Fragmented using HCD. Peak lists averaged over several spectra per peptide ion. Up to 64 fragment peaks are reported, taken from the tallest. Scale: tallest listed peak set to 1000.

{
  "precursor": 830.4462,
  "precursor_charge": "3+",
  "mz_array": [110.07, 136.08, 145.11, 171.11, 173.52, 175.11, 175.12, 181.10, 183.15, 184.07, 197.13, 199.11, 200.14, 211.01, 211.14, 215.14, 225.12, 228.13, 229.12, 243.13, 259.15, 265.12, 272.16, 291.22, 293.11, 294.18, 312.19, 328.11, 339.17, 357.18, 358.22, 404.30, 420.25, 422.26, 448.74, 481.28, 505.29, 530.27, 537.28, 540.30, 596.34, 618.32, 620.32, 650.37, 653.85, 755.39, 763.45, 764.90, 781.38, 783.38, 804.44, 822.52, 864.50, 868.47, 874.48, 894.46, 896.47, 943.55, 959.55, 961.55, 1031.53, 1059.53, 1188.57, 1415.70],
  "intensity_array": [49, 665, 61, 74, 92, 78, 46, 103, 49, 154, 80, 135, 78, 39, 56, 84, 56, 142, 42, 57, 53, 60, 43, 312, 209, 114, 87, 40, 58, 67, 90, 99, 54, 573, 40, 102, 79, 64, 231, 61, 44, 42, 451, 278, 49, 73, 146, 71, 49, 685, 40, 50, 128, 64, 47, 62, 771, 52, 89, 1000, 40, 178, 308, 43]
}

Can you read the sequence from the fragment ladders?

For the precursor at m/z 830.4462 in charge state 3+, the neutral mass is 2488.317 Da.

y-ion ladder, read starting at the C-terminus, from H2O plus a proton (19.018):
y1 291.22: +272.20 = K(+144.10)
y2 422.26: +131.04 = M
y3 537.28: +115.02 = D
y4 650.37: +113.09 = L/I
y5 763.45: +113.08 = L/I
y6 864.50: +101.05 = T
y7 961.55: +97.05 = P
MH+ minus the last y ion: 1527.77 = an unread stretch

With a proton (1.007) as the starting point, the b ladder from the N-terminus reads:
b1 259.15: +258.14 = N with the terminal +144.10
b2 358.22: +99.07 = V
b3 505.29: +147.07 = F
b4 620.32: +115.03 = D
b5 783.38: +163.06 = Y
b6 896.47: +113.09 = L/I
b7 1059.53: +163.06 = Y
b8 1188.57: +129.04 = E
b10 1415.70: +227.13 = possibly A + R, or L/I + N, or Q + V (order not shown)

From b 1415.70, y 961.55 and the neutral mass: 113.08 = L/I

What the steps support is [iTRAQ4plex]-NVFDYLYE{227.13}LPTLLDMK[iTRAQ4plex]; they leave the rest open. Read L as L or I.

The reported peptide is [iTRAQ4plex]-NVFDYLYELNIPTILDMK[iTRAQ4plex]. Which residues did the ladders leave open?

227.13 = LN (calculated 227.127)
The whole peptide comes to 2488.317 Da, against 2488.317 measured.

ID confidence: secure, 99%
What each peak is: 961.55 = y7, 896.47 = b6, 783.38 = b5, 136.08 = imm Y, 422.26 = y2, 620.32 = b4, 291.22 = y1, 1188.57 = b8, 650.37 = y4, 537.28 = y3, 293.11 = YE internal, 1059.53 = b7, 763.45 = y5, 228.13 = LN internal, 199.11 = PT internal, 864.50 = y6, 294.18 = IPT-H2O internal, 181.10 = PT-H2O internal, 481.28 = y7 2+, 358.22 = b2, 312.19 = IPT internal, 215.14 = TI internal, 197.13 = TI-H2O internal, 505.29 = b3, 200.14 = LN-CO internal, 171.11 = PT-CO internal, 755.39 = a5, 357.18 = ELN internal, 868.47 = a6, 145.11 = intact tag, 540.30 = PTILD internal, 265.12 = YE-CO internal, 339.17 = ELN-H2O internal, 243.13 = EL internal, 225.12 = EL-H2O internal, 211.14 = IP internal, 259.15 = b1, 943.55 = y7-H2O, 183.15 = IP-CO internal, 1415.70 = b10, 229.12 = LD internal, 1031.53 = a7